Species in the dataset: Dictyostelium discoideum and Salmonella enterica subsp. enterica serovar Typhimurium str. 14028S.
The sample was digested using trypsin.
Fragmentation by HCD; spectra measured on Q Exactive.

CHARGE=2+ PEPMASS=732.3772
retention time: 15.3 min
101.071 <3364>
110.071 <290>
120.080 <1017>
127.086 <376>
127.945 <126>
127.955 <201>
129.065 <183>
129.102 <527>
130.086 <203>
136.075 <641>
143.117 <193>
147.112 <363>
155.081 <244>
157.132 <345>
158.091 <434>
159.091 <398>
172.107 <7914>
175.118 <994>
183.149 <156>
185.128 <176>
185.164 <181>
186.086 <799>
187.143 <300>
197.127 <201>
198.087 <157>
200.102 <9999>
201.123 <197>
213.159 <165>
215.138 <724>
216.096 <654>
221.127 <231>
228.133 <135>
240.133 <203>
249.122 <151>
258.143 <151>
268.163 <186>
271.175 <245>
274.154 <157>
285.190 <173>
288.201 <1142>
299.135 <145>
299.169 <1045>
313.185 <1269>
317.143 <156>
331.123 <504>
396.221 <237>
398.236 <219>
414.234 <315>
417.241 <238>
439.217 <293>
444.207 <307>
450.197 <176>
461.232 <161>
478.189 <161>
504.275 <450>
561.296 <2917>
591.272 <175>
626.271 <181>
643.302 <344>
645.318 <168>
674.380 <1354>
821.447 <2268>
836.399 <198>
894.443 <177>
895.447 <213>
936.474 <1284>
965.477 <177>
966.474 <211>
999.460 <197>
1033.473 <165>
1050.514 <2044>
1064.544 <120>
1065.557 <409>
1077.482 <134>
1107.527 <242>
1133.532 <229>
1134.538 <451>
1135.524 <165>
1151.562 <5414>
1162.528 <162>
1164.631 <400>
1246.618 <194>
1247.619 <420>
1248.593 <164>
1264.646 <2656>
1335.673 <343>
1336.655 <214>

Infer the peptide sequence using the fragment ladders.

The precursor, m/z 732.3772 with charge state 2+, has neutral mass 1462.740 Da.

Reading the y ions from the C-terminus, with water plus a proton (19.018) as the start:
y1 175.118: +156.100 = R
y2 288.201: +113.083 = L/I
y3 417.241: +129.040 = E
y4 504.275: +87.034 = S
y5 561.296: +57.021 = G
y6 674.380: +113.084 = L/I
y7 821.447: +147.067 = F
y8 936.474: +115.027 = D
y9 1050.514: +114.040 = N
y10 1151.562: +101.048 = T
y11 1264.646: +113.084 = L/I
y12 1335.673: +71.027 = A
Mass difference, last y ion to MH+: 128.07 = A with the terminal +57.02

The b ladder begins at 1.007 (a proton) and is read from the N-terminus:
b1 129.065: +128.058 = A with the terminal +57.02
b2 200.102: +71.037 = A
b3 313.185: +113.083 = L/I
b4 414.234: +101.049 = T
b6 643.302: +229.068 = maybe D + N; order not shown

(+57.02)-AAITNDFIGSELR, calculated mass 1462.742 Da, is the peptide that was matched. These steps cannot tell L from I.

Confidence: 85%
Labelled peaks:
y1+ 175.118
y2+ 288.201
y3+ 417.241
y4+ 504.275
y5+ 561.296
y6+ 674.380
y7+ 821.447
y8+ 936.474
y9+ 1050.514
y10+ 1151.562
y11+ 1264.646
y12+ 1335.673
b1+ 129.065
b2+ 200.102
b3+ 313.185
b4+ 414.234
b6+ 643.302
y1-NH3+ 158.091
y2-NH3+ 271.175
y10-NH3+ 1134.538
y11-NH3+ 1247.619
b4-H2O+ 396.221
b6-NH3+ 626.271
a1+ 101.071
a2+ 172.107
a3+ 285.190
internal AI-CO 157.132
internal AI 185.128
internal IT-CO 187.143
internal IT-H2O 197.127
internal TN-H2O 198.087
internal IT 215.138
internal TN 216.096
internal IGS-H2O 240.133
internal IGS 258.143
internal TND 331.123
internal ITND 444.207
internal TNDF 478.189
F immonium 120.080